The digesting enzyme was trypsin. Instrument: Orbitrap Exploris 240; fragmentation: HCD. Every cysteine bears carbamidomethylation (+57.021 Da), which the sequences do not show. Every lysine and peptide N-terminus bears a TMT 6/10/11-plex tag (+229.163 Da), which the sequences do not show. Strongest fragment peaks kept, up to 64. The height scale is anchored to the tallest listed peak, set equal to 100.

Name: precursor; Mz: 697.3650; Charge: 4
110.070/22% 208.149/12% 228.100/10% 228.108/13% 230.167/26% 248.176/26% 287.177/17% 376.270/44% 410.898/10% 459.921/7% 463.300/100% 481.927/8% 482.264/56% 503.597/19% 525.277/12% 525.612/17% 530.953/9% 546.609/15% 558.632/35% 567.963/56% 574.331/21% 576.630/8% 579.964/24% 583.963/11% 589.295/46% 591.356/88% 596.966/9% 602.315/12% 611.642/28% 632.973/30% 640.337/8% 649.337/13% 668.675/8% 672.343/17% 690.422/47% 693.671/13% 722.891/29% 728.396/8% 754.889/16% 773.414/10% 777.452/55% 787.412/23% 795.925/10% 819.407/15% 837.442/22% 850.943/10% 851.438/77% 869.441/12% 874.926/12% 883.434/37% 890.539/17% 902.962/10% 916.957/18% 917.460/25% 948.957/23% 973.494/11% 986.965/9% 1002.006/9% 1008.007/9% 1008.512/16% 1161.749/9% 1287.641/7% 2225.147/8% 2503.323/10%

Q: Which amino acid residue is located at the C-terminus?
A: Lysine, symbol K.

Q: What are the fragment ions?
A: cleaved tag 230.17 | y3-H2O 2+ 287.18 | y1 376.27 | y2 463.30 | b9 3+ 503.60 | b10 3+ 546.61 | y3-NH3 574.33 | b11 3+ 589.30 | y3 591.36 | b12 3+ 632.97 | y4 690.42 | b9 2+ 754.89 | y5 777.45 | b10 2+ 819.41 | b11-NH3 2+ 874.93 | b11 2+ 883.43 | y6 890.54 | b12 2+ 948.96

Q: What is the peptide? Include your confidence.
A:
  GRM[Oxidation]SMKEVDEQMLSVQSK, probability 95%
  GRMSM[Oxidation]KEVDEQMLSVQSK, probability 5%
Same sequence; the site is what is uncertain.